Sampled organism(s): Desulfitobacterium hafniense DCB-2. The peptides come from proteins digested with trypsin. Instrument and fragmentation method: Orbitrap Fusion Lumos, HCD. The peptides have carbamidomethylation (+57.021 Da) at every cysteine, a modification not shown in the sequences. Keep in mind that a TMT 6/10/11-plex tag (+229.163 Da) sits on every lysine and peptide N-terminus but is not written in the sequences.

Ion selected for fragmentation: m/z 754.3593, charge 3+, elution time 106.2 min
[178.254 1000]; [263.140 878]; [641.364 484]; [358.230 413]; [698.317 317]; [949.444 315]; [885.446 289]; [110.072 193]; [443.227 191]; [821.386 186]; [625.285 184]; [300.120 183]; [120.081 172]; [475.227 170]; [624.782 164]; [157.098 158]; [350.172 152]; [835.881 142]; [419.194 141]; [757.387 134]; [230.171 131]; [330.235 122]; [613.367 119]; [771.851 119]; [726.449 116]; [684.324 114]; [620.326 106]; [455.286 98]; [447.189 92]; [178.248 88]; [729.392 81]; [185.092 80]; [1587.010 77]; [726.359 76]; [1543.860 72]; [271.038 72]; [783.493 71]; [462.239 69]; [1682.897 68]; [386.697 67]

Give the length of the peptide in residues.
The peptide is 19 residues long.

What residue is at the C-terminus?
F = phenylalanine.

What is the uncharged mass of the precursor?
Taking the proton mass 1.00728 off the m/z and then multiplying by 3 gives 2260.056 Da.

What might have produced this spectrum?
GM(+15.99)SYHQPSDFFAGAAVSPF (99%)

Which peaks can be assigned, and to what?
110.072 = immonium H, 120.081 = immonium F, 230.171 = whole tag, 263.140 = y2, 300.120 = internal-PSD, 350.172 = y3, 447.189 = internal-PSDF, 475.227 = b6++, 620.326 = b4-CH4SO, 624.782 = b9++, 625.285 = b9++ M+1, 684.324 = b4, 698.317 = b10++, 757.387 = b5-CH4SO, 771.851 = b11++, 821.386 = b5, 835.881 = b13++, 885.446 = b6-CH4SO, 949.444 = b6